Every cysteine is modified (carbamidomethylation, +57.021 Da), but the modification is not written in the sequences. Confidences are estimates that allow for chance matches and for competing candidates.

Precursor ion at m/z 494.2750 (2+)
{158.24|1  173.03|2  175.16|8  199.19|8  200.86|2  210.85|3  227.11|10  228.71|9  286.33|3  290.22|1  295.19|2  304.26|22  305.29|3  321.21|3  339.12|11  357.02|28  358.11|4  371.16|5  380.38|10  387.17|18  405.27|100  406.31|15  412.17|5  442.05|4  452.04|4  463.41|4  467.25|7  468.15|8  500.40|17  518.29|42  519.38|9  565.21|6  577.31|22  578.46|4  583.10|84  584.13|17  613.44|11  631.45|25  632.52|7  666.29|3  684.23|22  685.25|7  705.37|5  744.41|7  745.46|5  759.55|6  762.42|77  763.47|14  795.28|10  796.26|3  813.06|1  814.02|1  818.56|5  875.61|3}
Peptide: [+27.9949]-TVQLLTER (confidence 90%)
PTMs: formylation on the N-terminus
Calculated mass: 986.5397 Da
Precursor error: -4.3 ppm
Matched intensity: 65%
Backbone bonds with an ion: 6 of 7
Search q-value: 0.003
From protein: Uncharacterized protein YabN (yabN, P37556)
Residues whose order the peaks leave open: T1-V2
Ions assigned: y3 = 405.27 | b5 = 583.10 | y4 = 518.29 | b3 = 357.02 | y5 = 631.45 | b6 = 684.23 | y2 = 304.26 | y3-H2O = 387.17 | b5 M+1 = 584.13 | y3 M+1 = 406.31 | y5-H2O = 613.44 | b3-H2O = 339.12 | b7-H2O = 795.28 | y6++ = 380.38 | y4 M+1 = 519.38 | y1 = 175.16 | b6 M+1 = 685.25 | y5 M+1 = 632.52 | b5-H2O = 565.21 | y6 = 759.55 | b3 M+1 = 358.11 | b6-H2O = 666.29

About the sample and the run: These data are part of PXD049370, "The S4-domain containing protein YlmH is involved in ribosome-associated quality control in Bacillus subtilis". Biological source: Bacillus subtilis subsp. subtilis str. 168. Conditions of this sample: strain: 168; material: cells; medium: LB; extract: anti-FLAG affinity pull-down, in-gel tryptic digest. Proteins were proteolysed with trypsin. The instrument in this experiment was Q Exactive Plus. Fragment masses are of low resolution, good to about 0.5 m/z.